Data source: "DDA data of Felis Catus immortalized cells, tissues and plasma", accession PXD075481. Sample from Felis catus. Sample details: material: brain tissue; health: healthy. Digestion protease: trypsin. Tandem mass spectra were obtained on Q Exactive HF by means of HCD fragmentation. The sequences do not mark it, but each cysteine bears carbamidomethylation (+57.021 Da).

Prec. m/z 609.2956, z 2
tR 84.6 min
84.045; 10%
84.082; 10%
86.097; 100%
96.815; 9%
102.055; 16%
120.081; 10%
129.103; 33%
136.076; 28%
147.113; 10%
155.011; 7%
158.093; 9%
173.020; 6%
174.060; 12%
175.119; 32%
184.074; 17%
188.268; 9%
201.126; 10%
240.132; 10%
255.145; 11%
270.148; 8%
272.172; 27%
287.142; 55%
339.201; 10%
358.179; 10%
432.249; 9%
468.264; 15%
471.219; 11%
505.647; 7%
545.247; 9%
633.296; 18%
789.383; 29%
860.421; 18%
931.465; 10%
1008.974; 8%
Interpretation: [+42.0106]-MLAAGVGGQSER
Probability correct: 99%
Mods: acetylation on the N-terminus | Monoisotopic mass: 1216.5870 Da | Precursor error: -8.5 ppm | Bond coverage: 6 of 11 | Protein: Histone deacetylase complex subunit SAP18 (SAP18, A0ABI7Z2M8) | Residues: 1-12 | Observed mass: 1216.577 Da | Residues the ladder does not order: G5-V6, G7-E11
Peaks accounted for:
175.119,y1
633.296,y6
789.383,y8
860.421,y9
931.465,y10
174.060,b1
287.142,b2
358.179,b3
158.093,y1-NH3
84.045,E-H2O immonium
86.097,L/I immonium
102.055,E immonium